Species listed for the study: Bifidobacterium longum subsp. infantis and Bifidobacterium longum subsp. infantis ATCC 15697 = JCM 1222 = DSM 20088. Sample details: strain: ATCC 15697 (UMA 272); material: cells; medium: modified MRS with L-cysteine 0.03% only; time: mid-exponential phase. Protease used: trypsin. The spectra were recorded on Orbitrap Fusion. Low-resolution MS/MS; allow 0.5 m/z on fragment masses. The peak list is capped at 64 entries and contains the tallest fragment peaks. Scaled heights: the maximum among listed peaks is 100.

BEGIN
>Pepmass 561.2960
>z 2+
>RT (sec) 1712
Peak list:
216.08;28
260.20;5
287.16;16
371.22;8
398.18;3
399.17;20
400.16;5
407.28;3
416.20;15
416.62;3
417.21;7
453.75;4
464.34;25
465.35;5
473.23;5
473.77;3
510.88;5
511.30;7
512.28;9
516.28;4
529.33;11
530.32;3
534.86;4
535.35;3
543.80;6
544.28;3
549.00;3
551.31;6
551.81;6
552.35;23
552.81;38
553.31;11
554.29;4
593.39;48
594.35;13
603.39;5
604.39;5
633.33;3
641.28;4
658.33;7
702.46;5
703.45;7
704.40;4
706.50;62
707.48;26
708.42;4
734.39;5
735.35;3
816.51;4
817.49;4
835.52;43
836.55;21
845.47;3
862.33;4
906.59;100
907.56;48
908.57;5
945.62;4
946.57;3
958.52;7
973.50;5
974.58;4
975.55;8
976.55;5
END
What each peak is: [(260.20, "y2 +LK"), (407.28, "y3 +F"), (464.34, "y4 +G"), (593.39, "y5 +E"), (706.50, "y6 +I"), (835.52, "y7 +E"), (906.59, "y8 +A"), (216.08, "b2 +TN"), (287.16, "b3 +A"), (416.20, "b4 +E"), (529.33, "b5 +I"), (658.33, "b6 +E"), (975.55, "b9 +GFL"), (817.49, "y7-H2O"), (398.18, "b4-H2O"), (399.17, "b4-NH3"), (511.30, "b5-H2O"), (512.28, "b5-NH3"), (641.28, "b6-NH3"), (845.47, "b8-NH3"), (958.52, "b9-NH3"), (552.35, "p-H2O++"), (400.16, "b4-NH3 isotope"), (465.35, "y4 isotope"), (530.32, "b5 isotope"), (594.35, "y5 isotope"), (707.48, "y6 isotope"), (836.55, "y7 isotope"), (907.56, "y8 isotope"), (976.55, "b9 isotope")]
ID: TNAEIEGFLK
ID confidence: 0.99
Formula: C50H80N12O17
Monoisotopic mass: 1120.5764 Da
Mass error: +0.9 ppm
Backbone bonds with an ion: 8 of 9
Species: Bifidobacterium longum
Neutral mass: 1120.577 Da
Order not shown by the fragments: T1-N2